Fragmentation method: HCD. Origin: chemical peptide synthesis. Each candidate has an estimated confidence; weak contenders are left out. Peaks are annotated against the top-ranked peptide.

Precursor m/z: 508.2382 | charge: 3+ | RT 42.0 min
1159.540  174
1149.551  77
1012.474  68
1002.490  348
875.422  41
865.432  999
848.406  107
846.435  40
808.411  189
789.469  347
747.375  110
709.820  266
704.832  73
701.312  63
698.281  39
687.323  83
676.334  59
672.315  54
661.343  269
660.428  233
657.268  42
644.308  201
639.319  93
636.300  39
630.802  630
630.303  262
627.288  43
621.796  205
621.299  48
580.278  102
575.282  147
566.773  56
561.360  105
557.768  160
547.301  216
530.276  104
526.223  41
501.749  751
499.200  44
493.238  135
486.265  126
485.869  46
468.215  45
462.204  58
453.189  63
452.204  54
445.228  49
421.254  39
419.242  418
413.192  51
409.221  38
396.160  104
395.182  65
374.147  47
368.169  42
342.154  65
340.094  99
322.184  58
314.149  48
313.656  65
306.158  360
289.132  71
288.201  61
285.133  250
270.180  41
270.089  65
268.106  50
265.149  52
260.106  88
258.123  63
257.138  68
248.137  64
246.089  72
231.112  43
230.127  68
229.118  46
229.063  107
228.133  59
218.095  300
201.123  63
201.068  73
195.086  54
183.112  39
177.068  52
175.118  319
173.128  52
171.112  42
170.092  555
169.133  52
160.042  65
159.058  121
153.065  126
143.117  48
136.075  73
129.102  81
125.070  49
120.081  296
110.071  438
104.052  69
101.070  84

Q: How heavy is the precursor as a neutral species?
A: M = (m/z − 1.00728) × 3 = 1521.693 Da.

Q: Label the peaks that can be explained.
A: {"y7": 865.43, "y8 2+": 501.75, "y10-NH3 2+": 630.80, "Imm-H": 110.07, "y3": 419.24, "y2": 306.16, "y8": 1002.49, "y1": 175.12, "a2": 218.10, "Imm-F": 120.08, "y5": 661.34, "internal FH": 285.13, "y4": 547.30, "y6": 808.41, "y9 2+": 575.28, "y8-NH3 2+": 493.24, "b2-NH3": 229.06, "y7-NH3": 848.41, "y4-NH3": 530.28, "internal MQ": 260.11, "Imm-Q": 101.07, "y9": 1149.55, "y11 2+": 704.83, "b2": 246.09, "y2-NH3": 289.13, "Imm-M": 104.05, "internal FH-CO": 257.14, "internal FHG": 342.15, "y9-NH3 2+": 566.77, "internal HG": 195.09, "internal QFH": 413.19, "b3": 374.15}

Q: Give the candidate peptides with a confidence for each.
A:
1) NMQFHGFNQLMR, 99%